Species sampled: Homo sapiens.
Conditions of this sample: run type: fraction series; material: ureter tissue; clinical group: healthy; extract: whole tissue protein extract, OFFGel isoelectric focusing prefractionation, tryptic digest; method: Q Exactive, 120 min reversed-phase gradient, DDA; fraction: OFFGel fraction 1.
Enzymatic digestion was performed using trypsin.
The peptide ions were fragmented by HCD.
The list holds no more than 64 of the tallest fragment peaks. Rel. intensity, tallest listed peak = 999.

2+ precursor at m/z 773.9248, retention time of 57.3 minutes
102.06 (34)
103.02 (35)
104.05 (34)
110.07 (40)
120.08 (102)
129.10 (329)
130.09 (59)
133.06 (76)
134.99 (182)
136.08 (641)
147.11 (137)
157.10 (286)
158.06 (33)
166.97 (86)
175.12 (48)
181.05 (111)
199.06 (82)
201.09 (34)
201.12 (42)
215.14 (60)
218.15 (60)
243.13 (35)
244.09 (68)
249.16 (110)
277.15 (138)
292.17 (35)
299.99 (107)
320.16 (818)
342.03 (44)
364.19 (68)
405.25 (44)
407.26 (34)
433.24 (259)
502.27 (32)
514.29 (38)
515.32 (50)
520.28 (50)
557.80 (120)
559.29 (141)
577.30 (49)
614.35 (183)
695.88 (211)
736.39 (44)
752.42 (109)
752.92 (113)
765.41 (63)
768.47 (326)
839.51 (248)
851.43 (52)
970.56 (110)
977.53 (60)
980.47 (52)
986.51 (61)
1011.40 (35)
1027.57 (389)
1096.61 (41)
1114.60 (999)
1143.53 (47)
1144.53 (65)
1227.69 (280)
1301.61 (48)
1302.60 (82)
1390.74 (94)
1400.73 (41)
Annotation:
147.11,y1
218.15,y2
515.32,y5
768.47,y7
839.51,y8
970.56,y9
1027.57,y10
514.29,y10^2
1114.60,y11
557.80,y11^2
1227.69,y12
614.35,y12^2
695.88,y13^2
157.10,b1
320.16,b2
433.24,b3
520.28,b4
577.30,b5
1400.73,b13
130.09,y1-NH3
201.12,y2-NH3
502.27,b4-H2O
559.29,b5-H2O
129.10,a1
292.17,a2
405.25,a3
765.41,parent-NH3^2
249.16,internal YI-CO
277.15,internal YI
364.19,internal YIS
104.05,imm. M
136.08,imm. Y
Peptide call: [+43.0058]-IYISGMAPRPSLAK
Estimated confidence: confident, 99%
Competing matches: n/a
Formula: C69H115N19O19S
Explained intensity: 75%
Protein: Vitronectin (VTN, P04004)
Location: 354-367
Order not shown by the fragments: P8-R9, P10-L12